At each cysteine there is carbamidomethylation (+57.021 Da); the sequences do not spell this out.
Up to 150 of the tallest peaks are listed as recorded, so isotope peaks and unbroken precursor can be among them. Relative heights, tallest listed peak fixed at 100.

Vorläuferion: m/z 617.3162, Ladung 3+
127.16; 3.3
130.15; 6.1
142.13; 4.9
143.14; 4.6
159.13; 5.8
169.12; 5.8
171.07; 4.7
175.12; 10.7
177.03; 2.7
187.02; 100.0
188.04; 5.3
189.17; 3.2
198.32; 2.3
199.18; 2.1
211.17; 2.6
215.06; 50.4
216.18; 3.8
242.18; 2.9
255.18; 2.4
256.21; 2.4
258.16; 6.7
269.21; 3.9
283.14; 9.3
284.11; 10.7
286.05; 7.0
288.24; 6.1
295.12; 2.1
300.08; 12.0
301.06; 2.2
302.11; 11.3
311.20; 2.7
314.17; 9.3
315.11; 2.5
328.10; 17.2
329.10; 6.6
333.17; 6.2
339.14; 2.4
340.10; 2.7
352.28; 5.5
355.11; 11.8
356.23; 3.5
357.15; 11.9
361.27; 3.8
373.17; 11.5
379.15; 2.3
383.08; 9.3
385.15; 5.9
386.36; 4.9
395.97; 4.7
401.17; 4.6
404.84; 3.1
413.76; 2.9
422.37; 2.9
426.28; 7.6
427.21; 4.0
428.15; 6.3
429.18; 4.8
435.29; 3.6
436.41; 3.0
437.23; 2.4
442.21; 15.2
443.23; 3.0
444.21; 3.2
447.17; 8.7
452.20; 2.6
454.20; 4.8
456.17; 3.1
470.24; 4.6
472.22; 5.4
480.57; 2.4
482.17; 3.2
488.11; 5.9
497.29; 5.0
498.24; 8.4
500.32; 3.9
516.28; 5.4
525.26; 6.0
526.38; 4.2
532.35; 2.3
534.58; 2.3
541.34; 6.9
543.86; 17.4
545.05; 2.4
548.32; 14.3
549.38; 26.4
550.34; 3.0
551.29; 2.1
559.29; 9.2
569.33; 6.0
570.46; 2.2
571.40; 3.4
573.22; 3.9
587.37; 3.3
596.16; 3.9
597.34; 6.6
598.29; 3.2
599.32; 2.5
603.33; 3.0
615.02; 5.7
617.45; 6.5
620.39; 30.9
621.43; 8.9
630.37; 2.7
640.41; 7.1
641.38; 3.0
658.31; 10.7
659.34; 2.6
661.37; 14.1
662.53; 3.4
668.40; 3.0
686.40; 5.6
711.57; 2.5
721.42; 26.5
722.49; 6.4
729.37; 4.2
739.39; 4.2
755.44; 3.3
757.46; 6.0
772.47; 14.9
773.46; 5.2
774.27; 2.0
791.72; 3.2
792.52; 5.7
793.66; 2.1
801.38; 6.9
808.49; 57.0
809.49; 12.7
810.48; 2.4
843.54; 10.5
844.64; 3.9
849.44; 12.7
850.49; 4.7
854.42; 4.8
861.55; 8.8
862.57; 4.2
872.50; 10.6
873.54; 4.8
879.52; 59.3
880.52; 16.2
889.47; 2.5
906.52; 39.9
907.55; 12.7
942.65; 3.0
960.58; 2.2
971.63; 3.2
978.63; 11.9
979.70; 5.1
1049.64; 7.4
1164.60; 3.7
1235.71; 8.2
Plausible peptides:
- DVVDSVADAVASTANFLR [99%]
Mods: none | Explained intensity: 44% | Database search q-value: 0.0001 | Stretches of unproven order: D1-V2, D4-S5
Peak assignments: 175.12 (y1); 187.02 (a2); 215.06 (b2); 288.24 (y2); 314.17 (b3); 435.29 (y3); 498.24 (b5-H2O); 516.28 (b5); 549.38 (y4); 550.34 (y4 13C); 597.34 (b6-H2O); 598.29 (b6-H2O 13C); 620.39 (y5); 621.43 (y5 13C); 686.40 (b7); 721.42 (y6); 722.49 (y6 13C); 801.38 (b8); 808.49 (y7); 809.49 (y7 13C); 861.55 (y8-H2O); 872.50 (b9); 873.54 (b9 13C); 879.52 (y8); 880.52 (y8 13C); 978.63 (y9); 979.70 (y9 13C); 1049.64 (y10); 1164.60 (y11); 1235.71 (y12)

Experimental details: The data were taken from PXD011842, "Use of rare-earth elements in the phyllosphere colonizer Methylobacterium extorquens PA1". The biological source of the sample is Methylorubrum extorquens PA1. Cleaved with trypsin. Spectra were recorded on Orbitrap Fusion using HCD fragmentation. Expect fragment mass errors of up to 0.5 m/z.